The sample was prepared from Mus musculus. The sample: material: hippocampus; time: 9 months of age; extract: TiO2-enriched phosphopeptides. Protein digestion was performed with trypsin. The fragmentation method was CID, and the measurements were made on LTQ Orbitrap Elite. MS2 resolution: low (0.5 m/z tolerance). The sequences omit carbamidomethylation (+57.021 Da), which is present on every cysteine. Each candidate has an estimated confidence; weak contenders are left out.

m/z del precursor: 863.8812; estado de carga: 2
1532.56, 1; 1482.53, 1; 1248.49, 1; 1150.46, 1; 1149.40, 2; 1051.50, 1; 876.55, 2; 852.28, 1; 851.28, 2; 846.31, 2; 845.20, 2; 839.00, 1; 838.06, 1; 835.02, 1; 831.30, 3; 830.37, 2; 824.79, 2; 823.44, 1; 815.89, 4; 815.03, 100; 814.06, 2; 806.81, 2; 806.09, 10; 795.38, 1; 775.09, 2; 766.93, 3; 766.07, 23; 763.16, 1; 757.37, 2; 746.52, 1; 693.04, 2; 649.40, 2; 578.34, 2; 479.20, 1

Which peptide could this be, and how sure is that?
HGGGGIVANLS(ph)EQS(ph)LK
Estimated confidence: 99%

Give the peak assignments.
m/z 578.34: b7
m/z 815.03: p-H3PO4(2+)
m/z 851.28: y6
m/z 1051.50: y9-H3PO4

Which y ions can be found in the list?
y6.